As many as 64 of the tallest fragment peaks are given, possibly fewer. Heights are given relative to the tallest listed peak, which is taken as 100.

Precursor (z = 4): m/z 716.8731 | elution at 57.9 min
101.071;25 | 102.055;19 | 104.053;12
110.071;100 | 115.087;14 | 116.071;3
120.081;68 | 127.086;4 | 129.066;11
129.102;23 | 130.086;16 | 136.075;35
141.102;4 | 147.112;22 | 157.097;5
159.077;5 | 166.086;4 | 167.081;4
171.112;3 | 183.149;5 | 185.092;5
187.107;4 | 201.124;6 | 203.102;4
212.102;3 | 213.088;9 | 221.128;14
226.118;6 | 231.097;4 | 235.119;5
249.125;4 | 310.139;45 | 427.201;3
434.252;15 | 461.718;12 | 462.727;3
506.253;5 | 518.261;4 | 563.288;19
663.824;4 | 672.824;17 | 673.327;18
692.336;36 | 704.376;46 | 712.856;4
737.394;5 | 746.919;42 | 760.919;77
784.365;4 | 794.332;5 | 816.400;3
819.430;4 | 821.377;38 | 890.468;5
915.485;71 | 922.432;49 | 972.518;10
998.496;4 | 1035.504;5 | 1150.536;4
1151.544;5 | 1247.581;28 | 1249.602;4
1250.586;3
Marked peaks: 147.112 (y1 +K), 434.252 (y3 +MR), 563.288 (y4 +E), 692.336 (y5 +E), 821.377 (y6 +E), 922.432 (y7 +T), 461.718 (y7^2), 1035.504 (y8 +I), 518.261 (y8^2), 1150.536 (y9 +D), 1247.581 (y10 +P), 672.824 (y11^2 +P), 249.125 (b2 +TF), 704.376 (b12^2), 760.919 (b13^2 +L), 915.485 (b16^2 +PPD), 129.102 (y1-H2O), 130.086 (y1-NH3), 663.824 (y11-H2O^2), 221.128 (a2), 157.097 (internal VG), 185.092 (internal PD-CO), 203.102 (internal TE-CO), 213.088 (internal PD), 231.097 (internal TE), 310.139 (internal PPD), 101.071 (Q immonium), 102.055 (E immonium), 104.053 (M immonium), 120.081 (F immonium), 673.327 (y11^2 M+1), 1151.544 (y9 M+1)
Best match: TFTQRSRLFVGNLPPDITEEEMRK (confident)
Molecular formula: C125H202N36O39S; Error: -0.6 ppm; Neutral mass: 2863.463 Da

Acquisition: organism=Homo sapiens. Recorded for this sample: material: cells; method: Q Exactive LC-MS/MS. The technique used to fragment the peptides was HCD.